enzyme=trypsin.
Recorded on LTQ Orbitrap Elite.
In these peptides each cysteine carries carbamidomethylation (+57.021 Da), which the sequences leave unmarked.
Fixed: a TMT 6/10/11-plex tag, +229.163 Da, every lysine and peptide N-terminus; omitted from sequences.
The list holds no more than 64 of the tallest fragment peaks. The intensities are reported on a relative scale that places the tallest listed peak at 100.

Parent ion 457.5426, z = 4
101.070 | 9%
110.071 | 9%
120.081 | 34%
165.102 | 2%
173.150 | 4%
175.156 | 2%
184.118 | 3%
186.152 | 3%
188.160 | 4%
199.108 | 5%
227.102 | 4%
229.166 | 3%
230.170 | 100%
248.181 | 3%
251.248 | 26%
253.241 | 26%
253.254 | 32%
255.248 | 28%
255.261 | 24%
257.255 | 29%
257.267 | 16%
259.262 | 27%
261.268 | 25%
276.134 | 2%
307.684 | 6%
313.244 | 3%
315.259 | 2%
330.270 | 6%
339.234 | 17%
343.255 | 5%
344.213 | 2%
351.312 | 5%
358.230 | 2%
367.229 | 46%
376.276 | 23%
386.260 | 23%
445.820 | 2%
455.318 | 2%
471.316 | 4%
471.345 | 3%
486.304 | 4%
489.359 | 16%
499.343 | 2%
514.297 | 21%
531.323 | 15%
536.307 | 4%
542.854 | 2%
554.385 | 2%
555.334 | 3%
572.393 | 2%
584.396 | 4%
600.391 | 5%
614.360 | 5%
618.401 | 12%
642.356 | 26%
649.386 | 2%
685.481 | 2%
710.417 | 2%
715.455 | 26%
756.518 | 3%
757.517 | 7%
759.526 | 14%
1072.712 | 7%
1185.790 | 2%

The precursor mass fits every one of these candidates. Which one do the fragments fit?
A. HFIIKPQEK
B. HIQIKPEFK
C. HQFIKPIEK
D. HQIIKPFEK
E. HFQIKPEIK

E.

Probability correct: 99%
Identified fragments: {"101.070": "imm(Q)", "110.071": "imm(H)", "120.081": "imm(F)", "184.118": "b(1)(2+)", "230.170": "intact tag", "339.234": "a(1)", "358.230": "y(4)(2+)", "367.229": "b(1)", "376.276": "y(1)", "486.304": "a(2)", "489.359": "y(2)", "514.297": "b(2)", "584.396": "y(6)-H2O(2+)", "600.391": "y(3)-H2O", "614.360": "a(3)", "618.401": "y(3)", "642.356": "b(3)", "715.455": "y(4)", "1072.712": "y(5)", "1185.790": "y(6)"}